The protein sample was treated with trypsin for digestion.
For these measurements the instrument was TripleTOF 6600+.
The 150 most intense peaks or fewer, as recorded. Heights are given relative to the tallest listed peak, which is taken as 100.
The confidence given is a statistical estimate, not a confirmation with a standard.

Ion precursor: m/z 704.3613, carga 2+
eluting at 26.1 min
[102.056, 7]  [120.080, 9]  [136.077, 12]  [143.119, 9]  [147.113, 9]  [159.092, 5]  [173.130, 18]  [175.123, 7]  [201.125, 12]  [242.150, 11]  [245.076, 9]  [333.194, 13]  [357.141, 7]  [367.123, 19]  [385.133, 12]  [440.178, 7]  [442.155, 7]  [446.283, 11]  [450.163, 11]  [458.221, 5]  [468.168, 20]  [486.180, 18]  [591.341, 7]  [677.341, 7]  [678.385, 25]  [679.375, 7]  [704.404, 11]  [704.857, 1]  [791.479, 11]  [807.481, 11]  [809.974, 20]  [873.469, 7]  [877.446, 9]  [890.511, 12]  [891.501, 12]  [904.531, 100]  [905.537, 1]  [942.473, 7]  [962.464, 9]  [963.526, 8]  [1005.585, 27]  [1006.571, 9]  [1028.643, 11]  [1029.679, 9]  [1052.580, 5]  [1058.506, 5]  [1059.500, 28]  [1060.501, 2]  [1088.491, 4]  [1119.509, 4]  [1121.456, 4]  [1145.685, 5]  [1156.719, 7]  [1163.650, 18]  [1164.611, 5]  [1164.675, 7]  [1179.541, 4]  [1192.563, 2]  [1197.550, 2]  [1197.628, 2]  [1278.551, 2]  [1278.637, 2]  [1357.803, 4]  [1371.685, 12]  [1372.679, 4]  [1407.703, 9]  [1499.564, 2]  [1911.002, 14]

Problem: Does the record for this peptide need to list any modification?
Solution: Modifications to report: none.

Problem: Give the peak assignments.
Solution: 147.113 (y1) | 333.194 (y2) | 446.283 (y3) | 807.481 (y6) | 904.531 (y7) | 1005.585 (y8) | 1163.650 (y10) | 245.076 (b2) | 962.464 (b9) | 385.133 (b4-H2O) | 486.180 (b5-H2O) | 102.056 (a1) | 136.077 (imm. Y) | 159.092 (imm. W) | 905.537 (y7 13C)

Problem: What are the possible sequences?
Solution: EDGTTPYVVIWK, probability 99%

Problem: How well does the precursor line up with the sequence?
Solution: Taking 704.3614 as the calculated m/z, the error equals -0.1 ppm.